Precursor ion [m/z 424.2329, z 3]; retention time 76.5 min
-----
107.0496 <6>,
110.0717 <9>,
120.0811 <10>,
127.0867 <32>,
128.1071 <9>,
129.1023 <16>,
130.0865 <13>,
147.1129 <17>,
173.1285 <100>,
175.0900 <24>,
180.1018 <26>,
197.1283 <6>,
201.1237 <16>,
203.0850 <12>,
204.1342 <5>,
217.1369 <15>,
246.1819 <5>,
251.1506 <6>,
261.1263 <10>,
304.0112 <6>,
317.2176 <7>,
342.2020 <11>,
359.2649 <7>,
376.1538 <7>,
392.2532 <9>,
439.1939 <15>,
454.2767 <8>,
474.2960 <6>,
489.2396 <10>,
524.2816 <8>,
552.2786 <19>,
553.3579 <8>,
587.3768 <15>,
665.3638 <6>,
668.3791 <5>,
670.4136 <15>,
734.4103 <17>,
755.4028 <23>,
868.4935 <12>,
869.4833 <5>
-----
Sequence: SIAMISDVHIGK (99%)
Modified residues: none
Intensity explained: 44%
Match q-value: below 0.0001
Order not fixed by the main ion series: S1-I2, A3-M4, D7-V8
Assigned peaks:
* 173.13 = a2
* 755.40 = y7
* 147.11 = y1
* 201.12 = b2
* 129.10 = y1-H2O
* 439.19 = int(SDVH)
* 130.09 = y1-NH3
* 868.49 = y8
* 110.07 = immonium H
* 454.28 = y4
* 317.22 = y3
* 204.13 = y2
* 668.38 = y6
Likely co-fragmented peptide: IM[Oxidation]IDLVK [z=2] - y2 246.18, b2 261.13, y3 359.26, y4 474.30, b4 489.24, y5 587.38, y6 734.41

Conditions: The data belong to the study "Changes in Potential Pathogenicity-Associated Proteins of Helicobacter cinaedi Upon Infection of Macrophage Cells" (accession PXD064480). Taxon: Helicobacter cinaedi CCUG 18818 = ATCC BAA-847. Sample conditions: strain: ATCC BAA-847. enzyme=trypsin. Which instrument? Q Exactive HF.